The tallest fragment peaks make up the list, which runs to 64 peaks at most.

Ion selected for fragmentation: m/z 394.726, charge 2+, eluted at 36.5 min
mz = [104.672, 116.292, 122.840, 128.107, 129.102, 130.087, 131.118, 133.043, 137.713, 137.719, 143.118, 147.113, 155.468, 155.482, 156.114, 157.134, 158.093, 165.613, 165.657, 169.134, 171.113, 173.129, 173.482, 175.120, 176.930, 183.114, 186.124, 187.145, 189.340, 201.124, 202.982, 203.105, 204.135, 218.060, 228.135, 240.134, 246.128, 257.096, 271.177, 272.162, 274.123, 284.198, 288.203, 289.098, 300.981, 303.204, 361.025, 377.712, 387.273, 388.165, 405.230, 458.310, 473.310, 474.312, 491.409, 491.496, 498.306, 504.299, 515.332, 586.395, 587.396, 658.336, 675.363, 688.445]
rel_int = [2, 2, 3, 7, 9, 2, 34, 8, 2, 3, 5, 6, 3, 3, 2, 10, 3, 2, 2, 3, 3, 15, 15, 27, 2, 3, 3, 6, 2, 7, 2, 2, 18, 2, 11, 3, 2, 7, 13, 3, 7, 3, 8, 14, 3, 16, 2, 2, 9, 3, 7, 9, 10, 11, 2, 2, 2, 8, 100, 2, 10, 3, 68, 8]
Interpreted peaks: y1 +R = 175.120 | y2 +L = 288.203 | y3 +V = 387.273 | y4 +A = 458.310 | y5 +G = 515.332 | y6 +C(cam) = 675.363 | b2 +LC(cam) = 274.123 | y1-NH3 = 158.093 | y2-NH3 = 271.177 | y5-NH3 = 498.306 | y6-NH3 = 658.336 | a2 = 246.128 | internal AV-CO = 143.118 | internal AV = 171.113 | internal C(cam)G = 218.060 | internal GAV = 228.135 | internal AVL = 284.198 | internal C(cam)GA = 289.098 | internal C(cam)GAV = 388.165 | imm. C(cam) = 133.043
Rank 1: LC(cam)GAVLR
Confidence: 99%
PTMs: carbamidomethylation on C2; Elemental formula: C33H61N11O9S; Monoisotopic mass: 787.4374 Da; Share of listed intensity explained: 53%; Bond coverage: 6 of 6; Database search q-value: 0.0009; Protein: Glycerol-3-phosphate dehydrogenase (DVU_3132, Q726H6); Species: Nitratidesulfovibrio vulgaris; Neutral mass: 787.437 Da

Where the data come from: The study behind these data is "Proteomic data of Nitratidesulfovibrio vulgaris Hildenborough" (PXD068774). Origin (species): Nitratidesulfovibrio vulgaris str. Hildenborough. The sample: strain: Hildenborough DSM 644; material: whole cell pellet; treatment: no sulfamethoxazole; dose: 0 µM; medium: hydrogen, acetate, sulfate; time: day 31, late stationary phase; extract: tryptic digest of crude extract. Proteins were subjected to digestion with trypsin. Instrument: Orbitrap Fusion, HCD.